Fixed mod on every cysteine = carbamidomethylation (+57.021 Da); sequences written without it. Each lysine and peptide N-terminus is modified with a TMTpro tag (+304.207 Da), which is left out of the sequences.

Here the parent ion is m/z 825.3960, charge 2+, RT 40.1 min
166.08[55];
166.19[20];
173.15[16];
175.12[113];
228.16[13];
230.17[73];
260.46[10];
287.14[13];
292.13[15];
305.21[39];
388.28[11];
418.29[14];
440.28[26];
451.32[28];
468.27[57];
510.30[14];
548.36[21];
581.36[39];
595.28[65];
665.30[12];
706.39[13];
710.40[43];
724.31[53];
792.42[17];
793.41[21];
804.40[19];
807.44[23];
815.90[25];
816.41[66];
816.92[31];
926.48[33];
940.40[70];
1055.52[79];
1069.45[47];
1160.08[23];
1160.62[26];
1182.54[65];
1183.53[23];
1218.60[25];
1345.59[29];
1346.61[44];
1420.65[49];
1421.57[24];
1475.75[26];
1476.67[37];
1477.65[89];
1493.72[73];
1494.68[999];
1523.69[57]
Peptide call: YLESEEYQER, almost certain, 99%
Formula: C66[13C]7H109N15[15N]2O26 | Calculated monoisotopic mass: 1648.7905 Da | Intensity explained: 28% | Cleavages seen: 7 of 9 | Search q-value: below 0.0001 | Protein match: Small ribosomal subunit protein mS40 (MRPS18B, Q9Y676) | Location: 58-67 | Stretches of unproven order: S4-E5, Q8-E9
Fragment assignments:
m/z 175.12: y1
m/z 287.14: y2-NH3
m/z 305.21: cleaved tag
m/z 440.28: a1
m/z 468.27: b1
m/z 581.36: b2
m/z 595.28: y4
m/z 710.40: b3
m/z 816.41: prec-H2O^2
m/z 926.48: b5
m/z 940.40: y7
m/z 1055.52: b6
m/z 1069.45: y8
m/z 1182.54: y9
m/z 1218.60: b7

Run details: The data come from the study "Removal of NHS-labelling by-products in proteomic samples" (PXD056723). Species listed for the study: Homo sapiens and Bos taurus. Sample details: strain: Expi293; material: cell line tryptic peptides; treatment: Tris quench. Digestion of the proteins employed trypsin. MS instrument: Orbitrap Ascend | fragmentation: HCD.